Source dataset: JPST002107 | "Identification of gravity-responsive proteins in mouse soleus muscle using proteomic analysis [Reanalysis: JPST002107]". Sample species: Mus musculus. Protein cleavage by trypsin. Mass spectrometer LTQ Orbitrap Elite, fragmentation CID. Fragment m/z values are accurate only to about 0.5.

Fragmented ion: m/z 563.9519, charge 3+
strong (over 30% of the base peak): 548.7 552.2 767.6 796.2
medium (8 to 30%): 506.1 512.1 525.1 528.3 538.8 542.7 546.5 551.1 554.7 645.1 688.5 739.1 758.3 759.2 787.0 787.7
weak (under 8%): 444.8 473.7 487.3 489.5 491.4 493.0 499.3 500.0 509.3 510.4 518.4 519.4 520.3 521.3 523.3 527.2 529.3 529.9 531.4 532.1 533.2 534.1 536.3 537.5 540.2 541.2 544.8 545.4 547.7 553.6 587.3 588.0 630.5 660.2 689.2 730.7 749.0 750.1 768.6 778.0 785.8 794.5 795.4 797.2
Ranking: {"VGGTSDVE[+57.0215]VNEKKDR": "very weak", "VGGTSDVEVNEK[+57.0215]KDR": "very weak", "VGGTSDVEVNE[+57.0215]KKDR": "very weak", "VGGTSDVEVNEKK[+57.0215]DR": "very weak"}
Observed mass: 1688.834 Da
Identified fragments for the first candidate: 546.5: y4, 645.1: y10(2+), 688.5: y11(2+), 739.1: y12(2+), 767.6: y13(2+), 512.1: y13(3+), 796.2: y14(2+), 528.3: y4-H2O, 506.1: b14(3+) or y13-H2O(3+), 758.3: b14(2+) or y13-H2O(2+), 547.7: y4+i